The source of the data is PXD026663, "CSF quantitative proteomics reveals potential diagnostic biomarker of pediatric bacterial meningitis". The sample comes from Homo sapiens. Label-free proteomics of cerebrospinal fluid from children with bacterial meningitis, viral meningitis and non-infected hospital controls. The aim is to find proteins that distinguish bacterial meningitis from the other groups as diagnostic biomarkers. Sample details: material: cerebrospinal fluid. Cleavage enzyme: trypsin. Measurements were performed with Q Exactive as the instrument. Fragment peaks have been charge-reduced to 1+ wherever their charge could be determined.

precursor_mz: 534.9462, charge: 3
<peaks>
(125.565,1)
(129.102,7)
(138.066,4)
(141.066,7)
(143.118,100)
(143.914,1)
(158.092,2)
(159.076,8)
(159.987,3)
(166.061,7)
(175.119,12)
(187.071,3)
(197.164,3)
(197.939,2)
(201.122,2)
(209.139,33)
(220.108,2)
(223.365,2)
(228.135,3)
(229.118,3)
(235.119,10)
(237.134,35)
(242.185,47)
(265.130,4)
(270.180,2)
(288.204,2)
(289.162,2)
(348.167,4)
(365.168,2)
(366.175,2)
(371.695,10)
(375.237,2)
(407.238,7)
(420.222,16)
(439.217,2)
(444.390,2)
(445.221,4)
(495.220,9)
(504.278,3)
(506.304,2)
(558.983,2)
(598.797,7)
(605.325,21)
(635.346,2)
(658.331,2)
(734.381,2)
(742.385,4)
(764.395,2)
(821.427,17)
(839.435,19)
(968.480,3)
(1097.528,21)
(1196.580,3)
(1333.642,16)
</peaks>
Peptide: (+57.02)-LVHVEEPHTETVR, 65%; alternatively LVH(+57.02)VEEPHTETVR, 5%
The fragments leave the site open.
Assigned peaks for the leading candidate: 175.119 -> y1, 375.237 -> y3, 504.278 -> y4, 605.325 -> y5, 742.385 -> y6, 371.695 -> y6^2, 839.435 -> y7, 420.222 -> y7^2, 968.480 -> y8, 1097.528 -> y9, 1196.580 -> y10, 598.797 -> y10^2, 1333.642 -> y11, 445.221 -> y11^3, 270.180 -> b2, 407.238 -> b3, 506.304 -> b4, 635.346 -> b5, 764.395 -> b6, 158.092 -> y1-NH3, 821.427 -> y7-H2O, 658.331 -> y11-H2O^2, 143.118 -> a1, 242.185 -> a2, 201.122 -> int. TV, 209.139 -> int. VH-CO, 229.118 -> int. VE, 235.119 -> int. PH, 237.134 -> int. VH, 348.167 -> int. HVE-H2O, 366.175 -> int. HVE, 495.220 -> int. HVEE